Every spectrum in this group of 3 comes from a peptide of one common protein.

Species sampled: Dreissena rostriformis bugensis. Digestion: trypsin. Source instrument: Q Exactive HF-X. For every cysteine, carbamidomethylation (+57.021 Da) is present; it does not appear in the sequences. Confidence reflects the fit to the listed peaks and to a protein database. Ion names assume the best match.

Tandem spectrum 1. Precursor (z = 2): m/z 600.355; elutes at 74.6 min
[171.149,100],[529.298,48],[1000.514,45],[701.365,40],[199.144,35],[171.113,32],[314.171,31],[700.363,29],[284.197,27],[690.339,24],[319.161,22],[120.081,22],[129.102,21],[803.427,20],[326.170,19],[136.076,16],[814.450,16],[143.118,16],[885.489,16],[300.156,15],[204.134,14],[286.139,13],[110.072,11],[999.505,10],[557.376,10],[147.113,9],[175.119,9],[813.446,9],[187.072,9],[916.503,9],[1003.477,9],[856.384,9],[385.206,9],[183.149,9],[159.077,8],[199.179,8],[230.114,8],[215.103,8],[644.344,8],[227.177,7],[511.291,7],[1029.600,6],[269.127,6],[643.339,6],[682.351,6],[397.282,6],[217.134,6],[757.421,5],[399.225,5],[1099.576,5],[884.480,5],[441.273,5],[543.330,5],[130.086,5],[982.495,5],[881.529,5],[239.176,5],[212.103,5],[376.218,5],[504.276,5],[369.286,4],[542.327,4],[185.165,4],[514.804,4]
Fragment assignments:
147.113 → y1
376.218 → y4
504.276 → y5
690.339 → y7
803.427 → y8
916.503 → y9
1029.600 → y10
171.113 → b2
284.197 → b3
397.282 → b4
129.102 → y1-H2O
130.086 → y1-NH3
143.118 → a2
369.286 → a4
Interpretation: AVLLIGEQGTAK, 0.99

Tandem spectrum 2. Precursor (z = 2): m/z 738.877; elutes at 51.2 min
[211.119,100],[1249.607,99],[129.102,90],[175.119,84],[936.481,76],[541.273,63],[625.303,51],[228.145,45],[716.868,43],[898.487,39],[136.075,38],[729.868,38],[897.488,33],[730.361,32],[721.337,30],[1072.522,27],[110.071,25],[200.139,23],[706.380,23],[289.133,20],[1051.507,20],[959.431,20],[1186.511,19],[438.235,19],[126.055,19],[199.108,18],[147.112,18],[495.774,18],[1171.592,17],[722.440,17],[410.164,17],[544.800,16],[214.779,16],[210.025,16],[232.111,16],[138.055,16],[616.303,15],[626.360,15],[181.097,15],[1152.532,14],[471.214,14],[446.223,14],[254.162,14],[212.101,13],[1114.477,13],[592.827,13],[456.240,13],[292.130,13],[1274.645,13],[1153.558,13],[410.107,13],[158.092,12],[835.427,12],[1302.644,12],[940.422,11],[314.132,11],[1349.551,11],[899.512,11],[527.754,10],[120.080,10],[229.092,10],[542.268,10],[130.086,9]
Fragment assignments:
175.119 → y1
835.427 → y7
936.481 → y8
1051.507 → y9
1249.607 → y11
625.303 → y11²⁺
228.145 → b2
541.273 → b5
959.431 → b9
1072.522 → b10
1171.592 → b11
1302.644 → b12
158.092 → y1-NH3
289.133 → y2-NH3
616.303 → y11-H2O²⁺
211.119 → b2-NH3
471.214 → b9-H2O²⁺
527.754 → b10-H2O²⁺
1274.645 → a12
729.868 → precursor-H2O²⁺
730.361 → precursor-NH3²⁺
181.097 → internal PT-H2O
199.108 → internal PT
254.162 → internal RP
314.132 → internal PTD
Interpretation: ARPTDTESTIVMR, 0.99

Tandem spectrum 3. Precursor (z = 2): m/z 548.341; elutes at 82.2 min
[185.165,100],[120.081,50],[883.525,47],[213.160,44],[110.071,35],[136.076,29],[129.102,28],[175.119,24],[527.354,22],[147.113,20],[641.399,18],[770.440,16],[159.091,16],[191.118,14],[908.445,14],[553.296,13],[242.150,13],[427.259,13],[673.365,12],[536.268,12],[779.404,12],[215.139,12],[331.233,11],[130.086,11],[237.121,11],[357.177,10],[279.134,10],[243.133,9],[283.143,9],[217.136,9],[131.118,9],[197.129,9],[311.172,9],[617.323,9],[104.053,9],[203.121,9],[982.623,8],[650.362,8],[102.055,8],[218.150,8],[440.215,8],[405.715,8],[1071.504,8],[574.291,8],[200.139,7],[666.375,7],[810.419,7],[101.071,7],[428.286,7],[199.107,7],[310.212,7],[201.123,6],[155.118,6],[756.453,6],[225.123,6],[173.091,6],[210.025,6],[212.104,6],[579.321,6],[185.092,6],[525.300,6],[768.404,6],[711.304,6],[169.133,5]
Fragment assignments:
147.113 → y1
218.150 → y2
331.233 → y3
527.354 → y5
641.399 → y6
770.440 → y7
883.525 → y8
213.160 → b2
666.375 → b6
129.102 → y1-H2O
130.086 → y1-NH3
200.139 → y2-H2O
201.123 → y2-NH3
185.165 → a2
310.212 → internal PVI
311.172 → internal NPV
357.177 → internal LEN
440.215 → internal ENPV
102.055 → E immonium
Interpretation: IVLENPVIAK, 0.99
Likely co-fragmented peptide: IQVMTYEEAEKFR (3+, m/z 548.61): y1 175.119, b2 242.150, y4 579.321, y5 650.362, y6 779.404, y7 908.445, y8 1071.504

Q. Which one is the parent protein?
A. Uncharacterized protein (DPMN_048519, A0A9D4DBR8, Dreissena polymorpha).